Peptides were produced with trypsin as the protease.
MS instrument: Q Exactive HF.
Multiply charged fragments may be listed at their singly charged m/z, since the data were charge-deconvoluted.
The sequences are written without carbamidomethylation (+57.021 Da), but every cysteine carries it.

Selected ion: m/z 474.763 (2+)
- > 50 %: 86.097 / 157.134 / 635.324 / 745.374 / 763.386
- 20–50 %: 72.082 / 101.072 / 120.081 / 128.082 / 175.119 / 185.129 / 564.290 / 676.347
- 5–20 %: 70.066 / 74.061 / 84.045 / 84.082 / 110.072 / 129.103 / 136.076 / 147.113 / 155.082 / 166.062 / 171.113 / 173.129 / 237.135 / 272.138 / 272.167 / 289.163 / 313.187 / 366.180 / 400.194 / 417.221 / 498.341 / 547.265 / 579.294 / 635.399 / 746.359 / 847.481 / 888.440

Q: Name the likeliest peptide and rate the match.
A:
1) TPDHLIPR (very strong)

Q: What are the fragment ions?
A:
* 86.097 = imm(L/I)
* 175.119 = y1
* 110.072 = imm(H)
* 70.066 = imm(P)
* 635.399 = y5
* 171.113 = a2
* 847.481 = y7
* 498.341 = y4
* 74.061 = a1
* 366.180 = internal-DHL

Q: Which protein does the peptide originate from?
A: Nitrate reductase [NADPH] (SMACR_01692, A0A8S9A6W3), residues 133 to 140.

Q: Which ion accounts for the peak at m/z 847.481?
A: The identity of the m/z 847.481 peak is y7: the last 7 residues (PDHLIPR), charge 1+.